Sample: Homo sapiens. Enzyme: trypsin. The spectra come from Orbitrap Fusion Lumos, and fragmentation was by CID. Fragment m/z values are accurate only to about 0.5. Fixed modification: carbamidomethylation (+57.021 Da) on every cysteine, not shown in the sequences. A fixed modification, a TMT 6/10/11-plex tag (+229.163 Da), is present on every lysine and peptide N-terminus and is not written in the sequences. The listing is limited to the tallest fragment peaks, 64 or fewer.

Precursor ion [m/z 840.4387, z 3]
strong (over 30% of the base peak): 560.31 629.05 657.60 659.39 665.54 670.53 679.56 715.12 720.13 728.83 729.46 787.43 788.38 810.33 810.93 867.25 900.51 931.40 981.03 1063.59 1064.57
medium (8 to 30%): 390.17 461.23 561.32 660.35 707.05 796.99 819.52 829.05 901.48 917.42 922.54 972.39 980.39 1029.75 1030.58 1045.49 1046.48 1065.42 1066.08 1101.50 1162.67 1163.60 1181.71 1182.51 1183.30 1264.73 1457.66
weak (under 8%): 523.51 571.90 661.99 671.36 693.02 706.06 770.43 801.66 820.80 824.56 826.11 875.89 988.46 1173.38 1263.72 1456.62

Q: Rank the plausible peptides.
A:
- RGPSGCSGGPNTVYLQVVAAGSR (99%)

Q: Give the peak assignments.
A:
mz,ion
390.17,y4
461.23,y5
560.31,y6
561.32,y6 iso1
571.90,b10^2
629.05,b11^2
659.39,y7
660.35,y7 iso1
670.53,b12-H2O^2
679.56,b12^2
728.83,b13^2
770.43,y8-NH3
787.43,y8
788.38,y8 iso1
810.33,b14^2
867.25,b15^2
900.51,y9
901.48,y9 iso1
931.40,b7 or b16^2
980.39,b17^2
988.46,b8
1045.49,b9
1063.59,y10
1101.50,b20^2
1162.67,y11
1173.38,b22^2
1263.72,y12
1456.62,b13

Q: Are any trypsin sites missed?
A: missed=1; after R1.

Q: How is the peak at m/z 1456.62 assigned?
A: m/z: 1456.62 | Ion: b13 | Description: the first 13 residues (RGPSGCSGGPNTV), charge 1+

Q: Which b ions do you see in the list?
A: b8, b9, b10, b11, b12, b13, b14, b15, b17, b20 and b22.

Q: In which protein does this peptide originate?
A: Zinc phosphodiesterase ELAC protein 2 (ELAC2, Q9BQ52), residues 46 to 68.